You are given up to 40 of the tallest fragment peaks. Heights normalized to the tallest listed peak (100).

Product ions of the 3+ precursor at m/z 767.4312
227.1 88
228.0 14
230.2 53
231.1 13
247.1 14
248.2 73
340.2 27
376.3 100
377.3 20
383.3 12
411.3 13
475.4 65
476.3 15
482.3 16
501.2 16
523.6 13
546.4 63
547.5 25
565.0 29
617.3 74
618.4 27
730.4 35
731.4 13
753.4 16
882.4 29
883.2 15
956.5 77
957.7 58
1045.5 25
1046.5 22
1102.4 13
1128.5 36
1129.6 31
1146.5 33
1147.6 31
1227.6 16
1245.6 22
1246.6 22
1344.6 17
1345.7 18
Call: (+229.16)-TSSFTEYTVVPEIAAVK(+229.16), 0.99
PTMs: a TMT 6/10/11-plex tag on the N-terminus and a TMT 6/10/11-plex tag on K17
Formula: C100[13C]8H172N20[15N]2O32
Mass error: +0.0 ppm
Intensity explained: 62%
Protein match: Alcohol dehydrogenase 6A (class V) (Adh6a, E9Q5Z6)
Location: 144-160
Taxon: Mus musculus
Ions assigned: 376.3: y1 | 475.4: y2 | 546.4: y3 | 617.3: y4 | 730.4: y5 | 956.5: y7 | 753.4: b5 | 882.4: b6 | 1045.5: b7 | 1146.5: b8 | 1245.6: b9 | 1344.6: b10 | 1128.5: b8-H2O | 565.0: b8-H2O++ | 1227.6: b9-H2O | 377.3: y1 isotope | 476.3: y2 isotope | 547.5: y3 isotope | 618.4: y4 isotope | 731.4: y5 isotope | 1129.6: b8-H2O isotope | 1246.6: b9 isotope | 1345.7: b10 isotope

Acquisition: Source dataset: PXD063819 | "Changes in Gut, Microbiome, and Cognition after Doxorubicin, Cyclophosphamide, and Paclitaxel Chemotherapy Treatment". The material is from Mus musculus. The enzyme used for digestion was trypsin. What were the spectra measured on? Orbitrap Eclipse. Fragment m/z values are accurate only to about 0.5.